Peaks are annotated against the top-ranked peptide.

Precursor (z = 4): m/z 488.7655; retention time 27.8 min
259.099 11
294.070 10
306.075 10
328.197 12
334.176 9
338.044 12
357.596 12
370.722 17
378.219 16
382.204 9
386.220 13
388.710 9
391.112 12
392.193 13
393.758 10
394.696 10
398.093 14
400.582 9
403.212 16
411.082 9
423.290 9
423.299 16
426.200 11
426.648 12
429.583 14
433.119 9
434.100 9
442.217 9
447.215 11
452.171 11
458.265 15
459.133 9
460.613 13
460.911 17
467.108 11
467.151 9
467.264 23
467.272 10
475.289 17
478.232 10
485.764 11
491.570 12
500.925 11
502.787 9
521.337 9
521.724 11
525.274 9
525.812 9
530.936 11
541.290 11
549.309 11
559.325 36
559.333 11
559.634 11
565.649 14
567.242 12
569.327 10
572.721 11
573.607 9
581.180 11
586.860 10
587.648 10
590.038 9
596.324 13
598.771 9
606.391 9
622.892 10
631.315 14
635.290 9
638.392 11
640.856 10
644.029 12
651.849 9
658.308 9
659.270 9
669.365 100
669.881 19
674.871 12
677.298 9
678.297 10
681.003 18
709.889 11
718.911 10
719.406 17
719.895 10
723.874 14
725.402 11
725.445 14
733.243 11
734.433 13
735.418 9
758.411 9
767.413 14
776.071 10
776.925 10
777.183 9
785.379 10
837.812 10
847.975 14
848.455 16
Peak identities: 334.176 (int(GYL)) | 458.265 (y4-NH3) | 467.264 (y8²⁺) | 475.289 (y4) | 502.787 (y9²⁺) | 559.325 (y10²⁺) | 640.856 (y11²⁺) | 669.365 (y12²⁺) | 709.889 (y13-H2O²⁺) | 718.911 (y13²⁺) | 725.445 (y6) | 767.413 (y14-NH3²⁺)
Potential peptides:
#1 GVTSGNVGYLAHAIHQVTK (prob. 90%)
PTMs: none
Precursor error: +2.7 ppm
Cleavages seen: 8 of 18
Source protein: Aspartate aminotransferase, mitochondrial (Got2, P05202)
Residues the ladder does not order: G1-N6, H12-A13, I14-H15, Q16-K19

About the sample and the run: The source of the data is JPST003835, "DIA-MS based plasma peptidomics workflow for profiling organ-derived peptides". Material from Mus musculus was analysed. Experimental condition: material: liver; extract: endogenous peptide extract. The peptides went into the measurement without being digested by a protease. Instrument: timsTOF HT.